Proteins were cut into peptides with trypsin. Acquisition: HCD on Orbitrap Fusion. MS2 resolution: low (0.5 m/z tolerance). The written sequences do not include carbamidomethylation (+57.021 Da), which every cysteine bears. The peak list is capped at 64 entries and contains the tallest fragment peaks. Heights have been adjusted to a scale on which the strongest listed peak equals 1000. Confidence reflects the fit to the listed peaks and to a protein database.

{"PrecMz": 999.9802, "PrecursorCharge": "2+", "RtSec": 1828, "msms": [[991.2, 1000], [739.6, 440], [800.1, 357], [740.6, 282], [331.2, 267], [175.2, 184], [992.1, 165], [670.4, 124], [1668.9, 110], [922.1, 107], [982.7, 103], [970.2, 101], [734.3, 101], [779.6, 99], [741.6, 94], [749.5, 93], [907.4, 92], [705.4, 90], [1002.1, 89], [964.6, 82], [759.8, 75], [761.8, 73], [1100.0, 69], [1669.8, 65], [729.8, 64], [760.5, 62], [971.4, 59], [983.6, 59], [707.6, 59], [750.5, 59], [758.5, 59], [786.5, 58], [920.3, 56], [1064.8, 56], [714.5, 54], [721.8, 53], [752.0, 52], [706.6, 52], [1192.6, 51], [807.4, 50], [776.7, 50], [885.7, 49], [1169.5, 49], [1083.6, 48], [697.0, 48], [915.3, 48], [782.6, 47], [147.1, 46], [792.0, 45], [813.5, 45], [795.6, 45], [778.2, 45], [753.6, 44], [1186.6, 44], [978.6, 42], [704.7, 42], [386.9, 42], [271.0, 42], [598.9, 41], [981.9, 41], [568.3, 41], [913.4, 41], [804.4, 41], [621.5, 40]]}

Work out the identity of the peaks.
y1 = 175.2; y2 = 331.2; b6-H2O = 568.3; y11 2+ = 707.6; b7 = 714.5; b8-H2O = 795.6; y13 2+ = 800.1; y6 = 807.4; b8 = 813.5; y15 2+ = 915.3; prec-H2O 2+ = 991.2; y9-NH3 = 1169.5; y9 = 1186.6; b11 = 1192.6; b15 = 1668.9; b15 13C = 1669.8

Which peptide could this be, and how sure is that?
GLTEGQKVSYEMETDRR
Confidence: 0.99

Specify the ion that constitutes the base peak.
Ion prec-H2O 2+ is the peak at m/z 991.2: the whole peptide after loss of water.

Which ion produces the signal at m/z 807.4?
The ion y6 accounts for m/z 807.4: the last 6 residues (METDRR), charge 1+.